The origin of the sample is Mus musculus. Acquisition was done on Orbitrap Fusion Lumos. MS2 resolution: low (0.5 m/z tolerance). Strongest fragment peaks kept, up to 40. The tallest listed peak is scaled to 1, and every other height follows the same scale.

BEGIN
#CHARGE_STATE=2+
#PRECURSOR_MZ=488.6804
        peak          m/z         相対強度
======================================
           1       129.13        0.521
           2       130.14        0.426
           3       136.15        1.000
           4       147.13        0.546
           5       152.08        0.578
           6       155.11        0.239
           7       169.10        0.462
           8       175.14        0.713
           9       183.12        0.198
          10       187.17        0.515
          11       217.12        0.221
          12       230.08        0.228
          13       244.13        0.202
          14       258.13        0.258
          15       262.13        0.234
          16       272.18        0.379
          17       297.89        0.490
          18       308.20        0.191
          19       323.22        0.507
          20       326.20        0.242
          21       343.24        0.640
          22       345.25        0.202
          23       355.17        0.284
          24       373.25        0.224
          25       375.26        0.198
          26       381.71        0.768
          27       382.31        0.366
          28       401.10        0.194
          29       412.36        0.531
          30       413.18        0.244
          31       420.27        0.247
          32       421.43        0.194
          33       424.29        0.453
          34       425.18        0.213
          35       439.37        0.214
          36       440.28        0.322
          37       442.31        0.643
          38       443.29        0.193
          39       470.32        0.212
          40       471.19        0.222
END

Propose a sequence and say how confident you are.
#1 EGS(+79.97)LS(+79.97)PAR (99%)

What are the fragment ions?
169.10  b2-H2O
175.14  y1
187.17  b2
326.20  a3 or y3-NH3
343.24  y3
412.36  y4-H3PO4
424.29  y7++

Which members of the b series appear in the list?
b2.

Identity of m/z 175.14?
m/z 175.14 = y1; the last residue (R), charge 1+.

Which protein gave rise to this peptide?
F-box only protein 42 (Fbxo42, Q6PDJ6), residues 425 to 432.